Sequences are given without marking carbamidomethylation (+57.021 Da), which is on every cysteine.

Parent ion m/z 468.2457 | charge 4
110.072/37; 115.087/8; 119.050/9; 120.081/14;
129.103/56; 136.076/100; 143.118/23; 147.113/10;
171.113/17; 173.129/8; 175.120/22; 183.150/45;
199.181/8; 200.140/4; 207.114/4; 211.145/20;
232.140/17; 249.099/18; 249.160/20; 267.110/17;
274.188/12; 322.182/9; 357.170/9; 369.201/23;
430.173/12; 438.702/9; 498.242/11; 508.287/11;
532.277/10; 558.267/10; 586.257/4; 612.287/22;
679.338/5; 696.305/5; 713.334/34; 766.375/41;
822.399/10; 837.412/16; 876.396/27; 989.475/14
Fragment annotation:
y(1) +R: 175.120
y(2) +G: 232.140
y(3) +H: 369.201
y(4) +E: 498.242
y(5) +N: 612.287
y(6) +T: 713.334
y(6)++: 357.170
y(7) +Y: 876.396
y(7)++: 438.702
y(8) +L: 989.475
b(4): 508.287
y(6)-NH3: 696.305
int PI-CO: 183.150
int PI: 211.145
int EH-H2O: 249.099
int EH: 267.110
int EHY: 430.173
int KEHY: 558.267
imm. H: 110.072
imm. Y: 136.076
Peptide: LKEHYPILYTNEHGR, 99%
PTMs: none
Elemental formula: C85H128N24O24
Cleavages seen: 9 of 14
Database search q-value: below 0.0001
From protein: Glycine cleavage system P protein (NCU02475, Q7SG89)
Position in protein: 920-934
Organism: Neurospora crassa
Measured neutral mass: 1868.954 Da
Residues the ladder does not order: L1-H4, Y5-I7

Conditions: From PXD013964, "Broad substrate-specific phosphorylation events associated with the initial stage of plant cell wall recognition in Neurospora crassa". The sample was taken from Neurospora crassa. Sample details: strain: FGSC 2489; genotype: wild type; medium: Vogel's salts, pre-grown on 2% sucrose; treatment: D-xylose; dose: 2 mM; time: 2 minute. The protein sample was treated with trypsin for digestion. Spectrometer: Q Exactive.